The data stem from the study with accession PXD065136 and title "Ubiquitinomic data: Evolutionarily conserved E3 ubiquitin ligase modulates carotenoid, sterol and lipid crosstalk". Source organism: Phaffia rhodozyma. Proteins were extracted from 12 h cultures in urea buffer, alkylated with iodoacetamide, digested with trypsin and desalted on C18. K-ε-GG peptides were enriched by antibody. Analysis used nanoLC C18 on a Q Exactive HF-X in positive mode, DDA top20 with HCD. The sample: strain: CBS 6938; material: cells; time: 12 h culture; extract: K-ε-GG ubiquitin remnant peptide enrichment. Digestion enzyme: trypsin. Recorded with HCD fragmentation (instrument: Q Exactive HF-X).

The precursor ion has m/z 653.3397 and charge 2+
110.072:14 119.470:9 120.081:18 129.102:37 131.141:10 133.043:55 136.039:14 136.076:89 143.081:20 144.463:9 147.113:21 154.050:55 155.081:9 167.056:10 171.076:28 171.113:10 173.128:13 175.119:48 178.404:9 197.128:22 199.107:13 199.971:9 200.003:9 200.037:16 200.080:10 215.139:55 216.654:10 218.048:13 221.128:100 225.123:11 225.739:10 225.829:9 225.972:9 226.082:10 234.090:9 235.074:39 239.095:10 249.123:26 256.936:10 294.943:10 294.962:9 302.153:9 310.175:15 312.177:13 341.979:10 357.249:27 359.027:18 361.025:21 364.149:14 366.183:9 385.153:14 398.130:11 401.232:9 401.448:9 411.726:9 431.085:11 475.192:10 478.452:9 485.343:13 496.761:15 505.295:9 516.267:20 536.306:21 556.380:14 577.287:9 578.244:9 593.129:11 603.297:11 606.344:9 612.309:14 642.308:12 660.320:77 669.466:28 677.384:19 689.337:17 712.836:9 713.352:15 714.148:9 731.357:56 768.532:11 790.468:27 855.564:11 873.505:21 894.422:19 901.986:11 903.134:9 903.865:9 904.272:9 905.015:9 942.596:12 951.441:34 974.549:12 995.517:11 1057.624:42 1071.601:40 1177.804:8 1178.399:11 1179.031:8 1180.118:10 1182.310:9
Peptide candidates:
* SM(+15.99)PTSGAIDLVAK - 90%
Modified residues: oxidation on M2
Chemical formula: C55H96N14O20S
Mass error: +0.2 ppm
Explained intensity: 12%
Protein: phosphoglucomutase (alpha-D-glucose-1,6-bisphosphate-dependent) (A0A0F7SJW7)
Location: 332-344
Precursor neutral mass: 1304.665 Da
Order not fixed by the main ion series: S1-M2, S5-A12
Interpreted peaks: 147.113 = y1; 873.505 = y9; 974.549 = y10; 1071.601 = y11; 536.306 = y11++; 235.074 = b2; 129.102 = y1-H2O; 171.076 = b2-CH4SO
Probably mixed in: TFDSSVIAKPLK, 2+, precursor 653.37. Ions: 249.123 = b2; 357.249 = y3; 364.149 = b3; 485.343 = y4; 556.380 = y5; 669.466 = y6; 768.532 = y7; 855.564 = y8; 942.596 = y9; 1057.624 = y10